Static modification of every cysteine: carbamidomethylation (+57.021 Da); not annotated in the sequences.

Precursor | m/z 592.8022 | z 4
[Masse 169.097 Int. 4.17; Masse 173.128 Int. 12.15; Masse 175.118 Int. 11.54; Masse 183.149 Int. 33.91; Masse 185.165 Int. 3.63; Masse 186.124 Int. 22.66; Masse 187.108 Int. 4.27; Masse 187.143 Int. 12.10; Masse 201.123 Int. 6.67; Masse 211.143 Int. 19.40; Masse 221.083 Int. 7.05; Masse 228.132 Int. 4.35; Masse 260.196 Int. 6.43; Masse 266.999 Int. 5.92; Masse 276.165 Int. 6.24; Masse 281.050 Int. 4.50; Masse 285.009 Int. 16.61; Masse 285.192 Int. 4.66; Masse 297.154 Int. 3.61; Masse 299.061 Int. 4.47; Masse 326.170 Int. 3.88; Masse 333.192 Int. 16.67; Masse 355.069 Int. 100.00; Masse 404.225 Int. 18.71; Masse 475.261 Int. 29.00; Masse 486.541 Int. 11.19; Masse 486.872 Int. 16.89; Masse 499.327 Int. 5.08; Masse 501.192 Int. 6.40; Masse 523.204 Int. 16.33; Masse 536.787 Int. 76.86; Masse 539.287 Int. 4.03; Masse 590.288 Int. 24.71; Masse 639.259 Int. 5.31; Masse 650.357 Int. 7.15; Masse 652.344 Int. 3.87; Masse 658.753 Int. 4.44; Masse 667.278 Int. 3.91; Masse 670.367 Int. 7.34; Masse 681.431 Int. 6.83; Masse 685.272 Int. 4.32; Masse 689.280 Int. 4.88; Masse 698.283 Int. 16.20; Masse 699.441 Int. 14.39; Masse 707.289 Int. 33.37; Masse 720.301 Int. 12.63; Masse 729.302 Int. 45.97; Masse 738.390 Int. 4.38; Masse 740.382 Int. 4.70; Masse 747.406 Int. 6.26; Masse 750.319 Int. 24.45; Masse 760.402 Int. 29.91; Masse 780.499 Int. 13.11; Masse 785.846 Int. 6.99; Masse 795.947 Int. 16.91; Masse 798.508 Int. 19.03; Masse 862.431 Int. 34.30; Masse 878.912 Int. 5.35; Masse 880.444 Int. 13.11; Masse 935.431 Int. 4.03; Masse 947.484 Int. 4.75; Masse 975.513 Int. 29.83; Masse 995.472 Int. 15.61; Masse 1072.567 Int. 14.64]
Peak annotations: 169.097 = b2-NH3 | 175.118 = y1 | 186.124 = b2 | 276.165 = y2 | 285.192 = b3 | 404.225 = y3 | 475.261 = y4 | 499.327 = b5 | 590.288 = y5 | 681.431 = b7-H2O | 699.441 = b7 | 720.301 = y13-H2O++ | 729.302 = y13++ | 750.319 = y6 | 760.402 = b15++ | 780.499 = b8-H2O | 785.846 = y14++ | 798.508 = b8 | 935.431 = y17++
Peptide candidates:
1) GKVTIISVIPSIDTGVCDAQTR and a calcium ion in place of two protons (+37.947 Da), position not fixed by the fragments, probable
From protein: Thiol peroxidase (tpx, P80864) | Species: Bacillus subtilis

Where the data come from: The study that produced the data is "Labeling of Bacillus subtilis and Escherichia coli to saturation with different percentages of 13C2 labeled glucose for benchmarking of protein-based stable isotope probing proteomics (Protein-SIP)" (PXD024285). The study's record names Escherichia coli and Bacillus subtilis subsp. subtilis 6051-HGW. Conditions of this sample: strain: ATCC 6051; material: cells; medium: Bacillus minimal medium with glucose; treatment: glucose-2-13C labeling; dose: 0% 13C2 glucose (natural abundance). Proteolysis was carried out with trypsin. MS instrument: Q Exactive Plus | fragmentation: HCD.